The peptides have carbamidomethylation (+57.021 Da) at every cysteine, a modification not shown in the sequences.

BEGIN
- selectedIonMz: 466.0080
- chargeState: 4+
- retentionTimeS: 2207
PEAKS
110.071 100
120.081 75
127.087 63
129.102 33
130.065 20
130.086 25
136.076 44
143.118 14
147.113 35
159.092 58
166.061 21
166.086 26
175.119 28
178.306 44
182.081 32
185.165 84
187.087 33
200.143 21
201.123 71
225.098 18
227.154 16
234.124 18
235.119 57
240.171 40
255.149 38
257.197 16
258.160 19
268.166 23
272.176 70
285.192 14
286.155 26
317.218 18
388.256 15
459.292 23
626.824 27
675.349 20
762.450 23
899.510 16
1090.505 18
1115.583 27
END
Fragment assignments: 110.071 immonium H; 185.165 a2; 120.081 immonium F; 159.092 immonium W; 147.113 y1; 129.102 y1-H2O; 1115.583 y11; 626.824 y12^2; 130.086 y1-NH3; 459.292 y5; 762.450 y8; 675.349 y13^2; 317.218 y3; 899.510 y9; 388.256 y4
Peptide call: LVWIPHSEHGFVAAGIK
Reliability: 99%
Modifications: none
Chemical formula: C89H133N23O21
Calculated monoisotopic mass: 1860.0046 Da
Cleavages seen: 9 of 16
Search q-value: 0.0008
Organism: Scylla paramamosain

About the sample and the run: The sample under study is from Scylla paramamosain. The protease used was trypsin. Run on Orbitrap Fusion Lumos, fragmented with HCD.